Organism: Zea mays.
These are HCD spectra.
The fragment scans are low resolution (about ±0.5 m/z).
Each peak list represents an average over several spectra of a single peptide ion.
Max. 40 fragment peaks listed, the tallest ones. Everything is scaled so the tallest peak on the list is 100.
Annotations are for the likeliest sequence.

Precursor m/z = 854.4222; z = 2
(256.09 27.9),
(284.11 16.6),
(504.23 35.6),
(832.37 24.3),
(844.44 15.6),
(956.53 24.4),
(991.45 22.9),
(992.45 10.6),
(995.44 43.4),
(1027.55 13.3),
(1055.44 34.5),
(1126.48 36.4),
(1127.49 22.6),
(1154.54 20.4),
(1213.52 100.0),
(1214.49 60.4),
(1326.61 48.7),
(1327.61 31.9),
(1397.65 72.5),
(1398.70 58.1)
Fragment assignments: y4 at 504.23 | y7 at 832.37 | y8 at 995.44 | y9 at 1126.48 | y9 13C at 1127.49 | y10 at 1213.52 | y10 13C at 1214.49 | y11 at 1326.61 | y11 13C at 1327.61 | y12 at 1397.65 | y12 13C at 1398.70
Candidate: GPGVALSMYNVDESIR
Chance of being right: 0.90
Monoisotopic mass: 1706.8298 Da
Explained intensity: 74%
Cleavages seen: 7 of 15